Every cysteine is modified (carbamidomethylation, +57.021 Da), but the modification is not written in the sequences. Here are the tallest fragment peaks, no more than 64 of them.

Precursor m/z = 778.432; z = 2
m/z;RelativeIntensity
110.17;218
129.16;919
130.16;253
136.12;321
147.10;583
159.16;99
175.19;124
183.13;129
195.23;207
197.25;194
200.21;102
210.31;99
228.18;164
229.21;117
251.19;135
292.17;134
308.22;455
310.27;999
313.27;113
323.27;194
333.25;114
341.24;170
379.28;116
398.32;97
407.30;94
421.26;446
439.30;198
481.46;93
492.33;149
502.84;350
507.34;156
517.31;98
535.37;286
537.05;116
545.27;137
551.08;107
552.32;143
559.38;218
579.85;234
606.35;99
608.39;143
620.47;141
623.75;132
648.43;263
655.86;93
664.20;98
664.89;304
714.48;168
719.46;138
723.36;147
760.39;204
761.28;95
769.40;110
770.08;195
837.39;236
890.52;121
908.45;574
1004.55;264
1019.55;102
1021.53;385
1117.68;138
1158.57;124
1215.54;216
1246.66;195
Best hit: KVIGHLANGNLEYK [very high]
PTMs: none | Share of listed intensity explained: 67% | Bond coverage: 13 of 13 | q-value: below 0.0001 | Neutral mass: 1554.849 Da | Order not shown by the fragments: none
Explained peaks: immonium H = 110.17, y1-18 = 129.16, immonium Y = 136.12, y1 = 147.10, a2 = 200.21, b2 = 228.18, y2-18 = 292.17, y2 = 310.27, a3 = 313.27, b3-18 = 323.27, b3 = 341.24, b4 = 398.32, y3 = 439.30, b10^2+ = 502.84, a5 = 507.34, b5-18 = 517.31, b5 = 535.37, y4 = 552.32, y10^2+ = 579.85, y11^2+ = 608.39, a6 = 620.47, b6 = 648.43, y12^2+ = 664.89, y13^2+ = 714.48, b7 = 719.46, y6 = 723.36, precursor-18^2+ = 769.40, y7 = 837.39, b9 = 890.52, y8 = 908.45, b10 = 1004.55, y9 = 1021.53, b11 = 1117.68, y10 = 1158.57, y11 = 1215.54, b12 = 1246.66

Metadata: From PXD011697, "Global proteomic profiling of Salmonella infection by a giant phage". Species of origin: Salmonella phage SPN3US. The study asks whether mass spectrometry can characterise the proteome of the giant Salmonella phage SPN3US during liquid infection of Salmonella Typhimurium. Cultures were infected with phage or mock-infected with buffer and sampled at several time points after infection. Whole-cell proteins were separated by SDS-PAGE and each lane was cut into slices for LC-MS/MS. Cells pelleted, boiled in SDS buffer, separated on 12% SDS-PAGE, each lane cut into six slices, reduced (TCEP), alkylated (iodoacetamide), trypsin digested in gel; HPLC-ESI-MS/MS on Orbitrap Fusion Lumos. The protease here was trypsin. Instrument | Orbitrap Fusion Lumos. Fragment masses are of low resolution, good to about 0.5 m/z.